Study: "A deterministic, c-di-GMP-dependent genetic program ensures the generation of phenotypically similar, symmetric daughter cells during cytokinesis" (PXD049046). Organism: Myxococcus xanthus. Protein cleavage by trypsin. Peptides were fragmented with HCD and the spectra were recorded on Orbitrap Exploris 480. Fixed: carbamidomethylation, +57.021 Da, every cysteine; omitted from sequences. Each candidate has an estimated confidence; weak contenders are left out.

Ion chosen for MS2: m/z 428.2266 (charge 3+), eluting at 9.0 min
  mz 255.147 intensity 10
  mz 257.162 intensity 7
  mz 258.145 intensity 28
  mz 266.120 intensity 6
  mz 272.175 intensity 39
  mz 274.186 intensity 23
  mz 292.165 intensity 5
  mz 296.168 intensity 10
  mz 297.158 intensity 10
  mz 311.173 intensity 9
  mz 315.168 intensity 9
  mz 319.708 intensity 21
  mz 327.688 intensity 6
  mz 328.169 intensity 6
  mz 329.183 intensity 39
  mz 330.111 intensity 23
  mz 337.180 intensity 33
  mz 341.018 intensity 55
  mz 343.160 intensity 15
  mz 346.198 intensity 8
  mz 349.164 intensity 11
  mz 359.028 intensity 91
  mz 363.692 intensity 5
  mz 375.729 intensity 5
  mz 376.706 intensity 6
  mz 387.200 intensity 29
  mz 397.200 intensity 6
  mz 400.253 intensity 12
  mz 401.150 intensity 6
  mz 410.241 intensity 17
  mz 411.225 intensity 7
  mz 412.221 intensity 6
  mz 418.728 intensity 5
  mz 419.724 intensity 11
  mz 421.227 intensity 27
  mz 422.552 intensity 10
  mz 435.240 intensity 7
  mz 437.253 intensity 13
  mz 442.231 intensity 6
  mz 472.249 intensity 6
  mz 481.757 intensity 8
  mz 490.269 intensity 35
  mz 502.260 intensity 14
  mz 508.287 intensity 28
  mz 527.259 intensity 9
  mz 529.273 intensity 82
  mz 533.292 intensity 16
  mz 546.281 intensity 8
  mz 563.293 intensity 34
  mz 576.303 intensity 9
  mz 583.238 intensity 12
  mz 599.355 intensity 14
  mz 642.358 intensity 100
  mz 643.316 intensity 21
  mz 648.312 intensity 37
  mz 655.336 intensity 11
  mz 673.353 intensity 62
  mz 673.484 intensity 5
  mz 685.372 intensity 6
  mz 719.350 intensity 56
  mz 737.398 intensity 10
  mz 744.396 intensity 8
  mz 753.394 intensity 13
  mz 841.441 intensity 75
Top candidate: VDGAVPAPGEKDK [0.90]
Mods: none
Elemental formula: C55H91N15O20
Precursor mass error: +1.2 ppm
Share of listed intensity explained: 23%
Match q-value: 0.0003
Protein: Xaa-Pro aminopeptidase (pepP, Q1DAR8)
Observed mass: 1281.658 Da
Fragment assignments:
* 841.441 = y8
* 673.353 = y6
* 337.180 = y6^2
* 421.227 = y8^2
* 343.160 = b4
* 502.260 = y4-17
* 655.336 = y6-18
* 422.552 = p-17^3
* 576.303 = y5
* 315.168 = a4
* 744.396 = y7
* 412.221 = y8-18^2
* 442.231 = b5
* 328.169 = y6-18^2
* 363.692 = y7-18^2